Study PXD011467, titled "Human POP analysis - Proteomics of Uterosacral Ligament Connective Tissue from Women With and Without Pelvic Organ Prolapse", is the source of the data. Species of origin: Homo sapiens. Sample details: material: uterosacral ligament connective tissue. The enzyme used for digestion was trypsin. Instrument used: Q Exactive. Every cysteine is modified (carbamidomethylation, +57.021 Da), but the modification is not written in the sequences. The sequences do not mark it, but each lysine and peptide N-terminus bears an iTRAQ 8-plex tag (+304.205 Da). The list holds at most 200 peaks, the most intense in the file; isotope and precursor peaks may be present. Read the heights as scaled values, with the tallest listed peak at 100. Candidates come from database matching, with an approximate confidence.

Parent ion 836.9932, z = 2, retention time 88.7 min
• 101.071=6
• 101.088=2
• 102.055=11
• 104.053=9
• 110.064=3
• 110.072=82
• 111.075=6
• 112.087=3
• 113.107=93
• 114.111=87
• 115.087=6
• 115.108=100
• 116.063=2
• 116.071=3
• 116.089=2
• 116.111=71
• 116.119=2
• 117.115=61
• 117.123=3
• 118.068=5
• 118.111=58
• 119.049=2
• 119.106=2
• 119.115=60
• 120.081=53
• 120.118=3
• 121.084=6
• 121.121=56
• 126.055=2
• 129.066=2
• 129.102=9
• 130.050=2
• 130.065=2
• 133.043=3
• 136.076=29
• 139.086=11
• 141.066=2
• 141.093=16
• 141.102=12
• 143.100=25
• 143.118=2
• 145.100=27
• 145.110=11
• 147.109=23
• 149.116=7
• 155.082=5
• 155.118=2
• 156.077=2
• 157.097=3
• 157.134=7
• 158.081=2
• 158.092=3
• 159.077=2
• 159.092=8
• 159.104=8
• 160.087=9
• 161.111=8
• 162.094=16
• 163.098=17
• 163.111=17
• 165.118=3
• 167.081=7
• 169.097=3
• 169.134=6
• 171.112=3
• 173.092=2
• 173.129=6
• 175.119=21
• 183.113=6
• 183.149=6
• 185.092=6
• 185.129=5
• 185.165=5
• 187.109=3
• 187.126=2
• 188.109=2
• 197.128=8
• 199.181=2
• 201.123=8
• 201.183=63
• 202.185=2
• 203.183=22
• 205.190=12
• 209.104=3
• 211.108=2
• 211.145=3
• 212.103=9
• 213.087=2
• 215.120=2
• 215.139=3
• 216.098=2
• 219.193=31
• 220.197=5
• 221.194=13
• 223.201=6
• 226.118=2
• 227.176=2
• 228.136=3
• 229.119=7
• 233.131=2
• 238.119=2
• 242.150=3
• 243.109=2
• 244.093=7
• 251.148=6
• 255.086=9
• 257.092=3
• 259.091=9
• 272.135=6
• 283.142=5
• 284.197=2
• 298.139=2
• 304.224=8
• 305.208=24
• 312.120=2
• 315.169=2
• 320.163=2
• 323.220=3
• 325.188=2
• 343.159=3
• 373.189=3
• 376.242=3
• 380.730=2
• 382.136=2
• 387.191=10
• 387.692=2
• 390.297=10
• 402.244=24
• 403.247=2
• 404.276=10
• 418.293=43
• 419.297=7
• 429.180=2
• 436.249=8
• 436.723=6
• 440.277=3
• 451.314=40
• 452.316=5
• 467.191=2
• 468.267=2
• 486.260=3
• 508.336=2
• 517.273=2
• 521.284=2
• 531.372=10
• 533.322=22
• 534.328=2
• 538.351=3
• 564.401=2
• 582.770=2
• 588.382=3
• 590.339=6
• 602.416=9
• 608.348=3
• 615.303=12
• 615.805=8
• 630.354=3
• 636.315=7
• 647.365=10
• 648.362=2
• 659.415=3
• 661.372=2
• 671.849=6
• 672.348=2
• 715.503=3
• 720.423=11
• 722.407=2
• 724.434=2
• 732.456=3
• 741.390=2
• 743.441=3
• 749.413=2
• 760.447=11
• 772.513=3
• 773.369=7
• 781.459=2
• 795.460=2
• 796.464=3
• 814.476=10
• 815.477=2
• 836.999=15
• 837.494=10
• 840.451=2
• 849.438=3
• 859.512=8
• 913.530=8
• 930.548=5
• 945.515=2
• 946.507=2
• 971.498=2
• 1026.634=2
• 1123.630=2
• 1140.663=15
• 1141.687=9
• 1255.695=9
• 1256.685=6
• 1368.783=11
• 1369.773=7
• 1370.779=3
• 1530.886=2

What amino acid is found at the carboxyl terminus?
R, arginine.

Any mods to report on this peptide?
The answer is no.

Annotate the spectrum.
175.119 (y(1)); 402.244 (y(3)); 517.273 (y(4)); 630.354 (y(5)); 743.441 (y(6)); 814.476 (y(7)); 913.530 (y(8)); 1026.634 (y(9)); 1140.663 (y(10)); 1255.695 (y(11)); 418.293 (b(1)); 533.322 (b(2)); 647.365 (b(3)); 760.447 (b(4)); 859.512 (b(5)); 930.548 (b(6)); 158.092 (y(1)-NH3); 272.135 (y(2)-NH3); 796.464 (y(7)-H2O); 1123.630 (y(10)-NH3); 390.297 (a(1)); 732.456 (a(4)); 836.999 (precursor++); 112.087 (Imm-R-NH3); 305.208 (tag ion); 113.107 (tag reporter); 114.111 (tag reporter); 115.108 (tag reporter); 116.111 (tag reporter); 116.119 (tag reporter); 117.115 (tag reporter); 117.123 (tag reporter); 118.111 (tag reporter); 119.106 (tag reporter); 119.115 (tag reporter); 120.118 (tag reporter); 121.121 (tag reporter); 403.247 (y(3) iso1); 419.297 (b(1) iso1); 534.328 (b(2) iso1); 815.477 (y(7) iso1); 837.494 (precursor++ iso1)

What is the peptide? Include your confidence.
LDNLVAILDINR (0.99)